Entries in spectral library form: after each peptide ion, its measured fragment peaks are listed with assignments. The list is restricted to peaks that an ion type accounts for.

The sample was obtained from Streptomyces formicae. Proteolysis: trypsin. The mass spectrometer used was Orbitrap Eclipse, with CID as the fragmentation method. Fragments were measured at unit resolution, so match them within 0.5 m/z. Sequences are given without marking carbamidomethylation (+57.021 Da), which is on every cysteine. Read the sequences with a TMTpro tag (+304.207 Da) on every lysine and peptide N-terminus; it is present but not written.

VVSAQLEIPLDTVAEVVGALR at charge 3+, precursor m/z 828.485
{359.25, 14}(y3) {404.33, 7}(b1) {416.28, 38}(y4)
{417.27, 10}(y4 M+1) {451.78, 20}(b6²⁺) {503.33, 8}(b2)
{515.34, 20}(y5) {516.27, 51}(b7²⁺) {572.83, 26}(b8²⁺)
{590.43, 7}(b3) {614.45, 12}(y6) {661.40, 11}(b4)
{670.88, 54}(y13²⁺) {743.46, 20}(y7) {744.47, 9}(y7 M+1)
{785.94, 7}(b12²⁺) {789.57, 34}(b5) {790.59, 11}(b5 M+1)
{814.45, 43}(y8) {815.47, 29}(y8 M+1) {871.45, 13}(b14²⁺)
{902.54, 7}(b6) {913.54, 7}(y9) {935.49, 7}(b15²⁺)
{985.54, 51}(b16²⁺) {1031.58, 24}(b7) {1032.55, 16}(b7 M+1)
{1035.04, 67}(b17²⁺) {1063.60, 28}(b18²⁺) {1099.06, 30}(b19²⁺)
{1144.70, 100}(b8) {1145.66, 85}(b8 M+1) {1155.64, 18}(b20²⁺)
{1321.71, 7}(y13-H2O) {1322.72, 7}(y13-NH3) {1339.76, 46}(y13)
Confidence in the match: 99%

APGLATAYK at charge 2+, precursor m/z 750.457
{348.27, 9}(a1) {376.23, 43}(b1) {451.29, 11}(y1)
{530.31, 3}(b3) {562.88, 12}(y8²⁺) {614.31, 14}(y2)
{615.24, 2}(y2 M+1) {643.38, 10}(b4) {685.44, 10}(y3)
{714.40, 10}(b5) {741.40, 12}(prec-H2O²⁺) {786.49, 11}(y4)
{787.59, 1}(y4 M+1) {815.60, 3}(b6) {857.53, 12}(y5)
{868.57, 2}(b7-H2O) {886.50, 7}(b7) {970.51, 2}(y6)
{1049.60, 9}(b8) {1050.53, 2}(b8 M+1) {1106.65, 2}(y8-H2O)
{1124.64, 100}(y8) {1125.56, 20}(y8 M+1)
Confidence in the match: 99%

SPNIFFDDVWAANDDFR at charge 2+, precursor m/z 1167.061
{392.26, 26}(b1) {437.20, 14}(y3) {603.36, 18}(b3)
{604.28, 8}(b3 M+1) {688.46, 10}(a4) {716.41, 30}(b4)
{737.30, 14}(y6) {808.35, 22}(y7) {863.51, 34}(b5)
{864.43, 21}(b5 M+1) {971.74, 16}(y16²⁺) {994.43, 16}(y8)
{1010.49, 36}(b6) {1093.53, 65}(y9) {1125.59, 100}(b7)
{1126.58, 90}(b7 M+1) {1191.52, 8}(y10-NH3) {1208.51, 95}(y10)
{1240.52, 48}(b8) {1241.55, 46}(b8 M+1) {1306.52, 11}(y11-NH3)
{1307.53, 8}(y11-NH3 M+1) {1323.51, 46}(y11) {1339.65, 17}(b9)
{1340.62, 18}(b9 M+1) {1470.66, 25}(y12) {1525.67, 16}(b10)
{1617.66, 20}(y13) {1730.90, 21}(y14) {1941.76, 16}(y16)
Confidence in the match: 99%